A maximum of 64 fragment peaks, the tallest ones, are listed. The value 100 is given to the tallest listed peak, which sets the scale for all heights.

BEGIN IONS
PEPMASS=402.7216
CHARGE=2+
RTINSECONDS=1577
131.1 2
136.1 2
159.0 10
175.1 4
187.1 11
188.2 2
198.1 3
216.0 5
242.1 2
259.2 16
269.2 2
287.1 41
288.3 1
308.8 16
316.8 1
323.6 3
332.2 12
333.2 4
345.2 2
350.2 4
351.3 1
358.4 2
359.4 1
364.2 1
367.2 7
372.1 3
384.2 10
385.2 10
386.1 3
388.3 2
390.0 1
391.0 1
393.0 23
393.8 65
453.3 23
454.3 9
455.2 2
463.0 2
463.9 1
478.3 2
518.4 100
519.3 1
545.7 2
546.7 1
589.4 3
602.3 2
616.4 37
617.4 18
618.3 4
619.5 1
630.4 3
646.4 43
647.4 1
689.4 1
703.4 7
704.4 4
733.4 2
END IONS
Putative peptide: ASGAPFVR [0.99]
Mods: none
Elemental formula: C36H57N11O10
Theoretical neutral mass: 803.4290 Da
Bond coverage: 5 of 7
Protein: Aspartate--tRNA ligase (aspS, A0A1M6BWM7)
Organism: Butyrivibrio fibrisolvens
Measured neutral mass: 803.429 Da
Order taken from the database: A1-S2, F6-V7
What each peak is: 175.1 = y1; 518.4 = y4; 589.4 = y5; 646.4 = y6; 323.6 = y6++; 159.0 = b2; 216.0 = b3; 287.1 = b4; 384.2 = b5; 630.4 = b7; 198.1 = b3-H2O; 131.1 = a2; 393.8 = precursor-H2O++; 519.3 = y4 iso1; 647.4 = y6 iso1

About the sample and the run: Digestion was done with trypsin. Fragmentation type: CID. Expect fragment mass errors of up to 0.5 m/z.